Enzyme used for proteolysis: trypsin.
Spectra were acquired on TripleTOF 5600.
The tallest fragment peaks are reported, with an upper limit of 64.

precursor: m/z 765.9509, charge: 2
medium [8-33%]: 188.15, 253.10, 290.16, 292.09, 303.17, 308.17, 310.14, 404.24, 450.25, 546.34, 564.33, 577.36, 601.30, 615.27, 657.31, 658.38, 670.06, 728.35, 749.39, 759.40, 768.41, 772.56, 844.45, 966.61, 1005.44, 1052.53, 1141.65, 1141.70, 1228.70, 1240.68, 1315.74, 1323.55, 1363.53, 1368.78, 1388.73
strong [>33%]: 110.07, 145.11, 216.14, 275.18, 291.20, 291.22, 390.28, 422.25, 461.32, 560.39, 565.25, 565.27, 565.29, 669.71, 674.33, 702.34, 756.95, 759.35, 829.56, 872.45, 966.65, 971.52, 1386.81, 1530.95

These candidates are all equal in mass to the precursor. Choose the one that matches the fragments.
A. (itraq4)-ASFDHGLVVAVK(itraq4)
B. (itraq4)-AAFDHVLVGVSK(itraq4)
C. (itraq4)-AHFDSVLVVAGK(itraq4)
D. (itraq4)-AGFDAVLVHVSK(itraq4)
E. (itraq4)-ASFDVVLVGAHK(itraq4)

Best fit: A
b and y ions that find a matching peak: 17 for A, 4 for B, 6 for C, 4 for D and 9 for E.

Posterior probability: 0.99
Assigned peaks: b1 (216.14), a2 (275.18), b2 (303.17), y2 (390.28), a3 (422.25), b3 (450.25), y3 (461.32), y4 (560.39), b4 (565.27), y11^2 (658.38), a5 (674.33), b5 (702.34), precursor-18^2 (756.95), b6 (759.35), y7 (829.56), a7 (844.45), b7 (872.45), y8 (966.61), b8 (971.52), y10 (1228.70), b11 (1240.68), y11 (1315.74)